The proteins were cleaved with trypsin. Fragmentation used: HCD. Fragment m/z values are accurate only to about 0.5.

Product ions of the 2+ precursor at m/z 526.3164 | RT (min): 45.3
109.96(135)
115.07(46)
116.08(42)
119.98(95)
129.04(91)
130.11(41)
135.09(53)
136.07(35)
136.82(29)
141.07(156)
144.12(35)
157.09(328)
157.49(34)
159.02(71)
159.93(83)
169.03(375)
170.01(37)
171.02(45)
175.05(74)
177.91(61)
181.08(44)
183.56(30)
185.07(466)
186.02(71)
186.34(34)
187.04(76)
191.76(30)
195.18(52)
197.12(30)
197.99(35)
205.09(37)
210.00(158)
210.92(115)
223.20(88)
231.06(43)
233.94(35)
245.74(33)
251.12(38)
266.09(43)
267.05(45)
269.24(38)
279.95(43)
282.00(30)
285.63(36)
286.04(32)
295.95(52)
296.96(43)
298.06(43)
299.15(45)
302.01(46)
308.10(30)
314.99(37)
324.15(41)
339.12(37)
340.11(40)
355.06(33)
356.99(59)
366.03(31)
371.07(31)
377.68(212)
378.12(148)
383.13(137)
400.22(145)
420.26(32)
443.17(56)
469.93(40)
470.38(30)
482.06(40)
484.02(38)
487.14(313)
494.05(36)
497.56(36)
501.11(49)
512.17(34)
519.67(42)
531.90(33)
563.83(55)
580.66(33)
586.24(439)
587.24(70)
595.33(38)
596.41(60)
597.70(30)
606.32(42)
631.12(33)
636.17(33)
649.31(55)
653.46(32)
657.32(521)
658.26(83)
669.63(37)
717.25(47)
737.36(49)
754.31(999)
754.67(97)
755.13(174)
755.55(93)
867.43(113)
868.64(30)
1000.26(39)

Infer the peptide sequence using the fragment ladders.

Precursor m/z = 526.3164, charge = 2+, neutral mass = 1050.618 Da.

y fragments, read from the C-terminus, starting with one water and one proton (19.018):
y1 175.05: +156.03 = R
y3 400.22: +225.17 = a gap (could be K/Q + P, in either order)
y4 487.14: +86.92 = S
y5 586.24: +99.10 = V
y6 657.32: +71.08 = A
y7 754.31: +96.99 = P
y8 867.43: +113.12 = L/I
Taking the last y ion from MH+ leaves 184.20 = a gap (could be A + L/I, or P + S, in either order)

These steps get as far as [184.20]LPAVS[225.17]R, leaving the gaps open. I and L are not distinguished.

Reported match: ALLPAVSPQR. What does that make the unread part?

The gap of 184.20 is AL, calculated 184.121.
The gap of 225.17 is PQ, calculated 225.111.
Its calculated mass is 1050.619 Da, and the precursor gives 1050.618.

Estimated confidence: 99%
Ion assignments: 157.09 a_2 | 175.05 y_1 | 185.07 b_2 | 377.68 y_7++ | 383.13 y_3-NH3 | 400.22 y_3 | 487.14 y_4 | 586.24 y_5 | 587.24 y_5 isotope | 657.32 y_6 | 658.26 y_6 isotope | 737.36 y_7-NH3 | 754.31 y_7 | 867.43 y_8